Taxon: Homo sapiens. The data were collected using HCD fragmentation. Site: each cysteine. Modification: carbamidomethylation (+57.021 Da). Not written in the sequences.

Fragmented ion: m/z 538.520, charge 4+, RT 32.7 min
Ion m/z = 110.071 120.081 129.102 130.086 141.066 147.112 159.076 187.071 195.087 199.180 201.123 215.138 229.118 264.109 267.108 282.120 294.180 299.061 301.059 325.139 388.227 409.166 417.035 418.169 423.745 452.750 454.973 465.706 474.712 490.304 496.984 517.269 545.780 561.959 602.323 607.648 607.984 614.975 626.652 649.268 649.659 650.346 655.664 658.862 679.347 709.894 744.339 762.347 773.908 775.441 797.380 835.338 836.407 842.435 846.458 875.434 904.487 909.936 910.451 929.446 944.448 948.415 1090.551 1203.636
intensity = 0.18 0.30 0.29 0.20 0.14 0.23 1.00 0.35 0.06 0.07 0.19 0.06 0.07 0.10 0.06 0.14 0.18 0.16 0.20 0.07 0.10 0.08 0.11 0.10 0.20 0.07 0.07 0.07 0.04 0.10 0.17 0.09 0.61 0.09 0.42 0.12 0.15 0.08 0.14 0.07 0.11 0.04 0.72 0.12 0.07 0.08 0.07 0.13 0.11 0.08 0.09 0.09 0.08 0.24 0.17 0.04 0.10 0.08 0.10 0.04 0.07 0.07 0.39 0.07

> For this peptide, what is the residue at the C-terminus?
K, that is, lysine.

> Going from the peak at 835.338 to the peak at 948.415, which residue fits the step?
The observed gap, 113.077, agrees with the residue mass of leucine or isoleucine (L/I), 113.084.

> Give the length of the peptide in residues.
The peptide is 19 residues long.

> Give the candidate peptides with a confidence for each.
DASGHHETLIGEEQ(+0.98)RPVFK
Reliability: 0.90

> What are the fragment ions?
* 110.07 = imm(H)
* 120.08 = imm(F)
* 129.10 = y1-H2O
* 130.09 = y1-NH3
* 147.11 = y1
* 159.08 = a2
* 187.07 = b2
* 195.09 = int GH
* 215.14 = int TL
* 264.11 = int SGH-H2O
* 267.11 = int HE
* 282.12 = int SGH
* 294.18 = y2
* 388.23 = y6++
* 409.17 = b8-H2O++
* 418.17 = b8++
* 452.75 = y7++
* 465.71 = b9-H2O++
* 474.71 = b9++
* 490.30 = y4
* 517.27 = y8++
* 545.78 = y9++
* 561.96 = y14+++
* 602.32 = y10++
* 607.65 = y15+++
* 607.98 = y15+++ 13C
* 626.65 = y16+++
* 650.35 = y11-NH3++
* 655.66 = y17+++
* 658.86 = y11++
* 679.35 = y18+++
* 773.91 = y13++
* 775.44 = y6
* 835.34 = b8
* 842.44 = y14++
* 904.49 = y7
* 929.45 = b17++
* 948.42 = b9
* 1090.55 = y9
* 1203.64 = y10

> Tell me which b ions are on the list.
b2, b8, b9 and b17.